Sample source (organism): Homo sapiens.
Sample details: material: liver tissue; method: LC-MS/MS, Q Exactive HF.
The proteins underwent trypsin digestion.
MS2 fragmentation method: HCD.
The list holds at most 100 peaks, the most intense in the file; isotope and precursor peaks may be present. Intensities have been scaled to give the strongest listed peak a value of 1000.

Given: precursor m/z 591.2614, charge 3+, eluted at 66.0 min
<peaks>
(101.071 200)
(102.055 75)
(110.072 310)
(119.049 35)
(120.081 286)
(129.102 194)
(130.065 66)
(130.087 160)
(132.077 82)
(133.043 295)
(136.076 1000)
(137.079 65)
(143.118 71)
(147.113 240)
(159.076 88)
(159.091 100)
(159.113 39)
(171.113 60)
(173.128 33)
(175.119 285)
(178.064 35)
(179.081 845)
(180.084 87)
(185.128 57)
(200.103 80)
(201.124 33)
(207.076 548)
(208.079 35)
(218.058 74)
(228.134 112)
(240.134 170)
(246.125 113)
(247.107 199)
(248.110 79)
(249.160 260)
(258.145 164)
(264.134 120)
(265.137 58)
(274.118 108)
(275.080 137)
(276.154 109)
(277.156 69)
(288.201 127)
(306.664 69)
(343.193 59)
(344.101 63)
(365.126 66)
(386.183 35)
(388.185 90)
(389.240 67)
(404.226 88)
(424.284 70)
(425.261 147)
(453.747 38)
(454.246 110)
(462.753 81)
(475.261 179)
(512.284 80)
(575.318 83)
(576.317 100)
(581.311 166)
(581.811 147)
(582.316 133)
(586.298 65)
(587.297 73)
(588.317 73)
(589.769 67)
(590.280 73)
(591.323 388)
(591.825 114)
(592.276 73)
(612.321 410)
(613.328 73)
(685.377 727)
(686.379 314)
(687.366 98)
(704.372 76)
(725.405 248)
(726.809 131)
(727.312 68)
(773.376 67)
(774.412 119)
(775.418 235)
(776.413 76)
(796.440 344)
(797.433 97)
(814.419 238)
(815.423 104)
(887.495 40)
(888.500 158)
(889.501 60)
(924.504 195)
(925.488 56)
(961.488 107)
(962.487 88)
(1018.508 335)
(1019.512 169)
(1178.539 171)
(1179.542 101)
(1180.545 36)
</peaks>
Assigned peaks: 175.119 (y1); 288.201 (y2); 425.261 (y3); 685.377 (y5); 343.193 (y5(2+)); 814.419 (y6); 961.488 (y7); 1018.508 (y8); 1178.539 (y9); 726.809 (y12(2+)); 207.076 (b1); 179.081 (a1); 143.118 (IG-CO internal); 171.113 (IG internal); 218.058 (GC[Carbamidomethyl] internal); 228.134 (IGG internal); 275.080 (GGC[Carbamidomethyl] internal); 365.126 (C[Carbamidomethyl]GF internal); 102.055 (imm. E); 110.072 (imm. H); 120.081 (imm. F); 133.043 (imm. C(cam)); 136.076 (imm. Y); 137.079 (imm. Y M+1); 180.084 (a1 M+1); 208.079 (b1 M+1); 686.379 (y5 M+1); 727.312 (y12(2+) M+1); 815.423 (y6 M+1); 962.487 (y7 M+1); 1019.512 (y8 M+1); 1179.542 (y9 M+1); 1180.545 (y9 M+2)
Putative IDs:
1. [Carbamyl]-YIGGC[Carbamidomethyl]C[Carbamidomethyl]GFEPYHIR	0.99
Molecular formula: C78H110N22O22S2; Cleavages seen: 10 of 13
Further peaks fit a co-eluting peptide: QYLAQWLEK/2 at m/z 589.81, with 147.113 (y1); 276.154 (y2); 389.240 (y3); 575.318 (y4); 774.412 (y6); 887.495 (y7)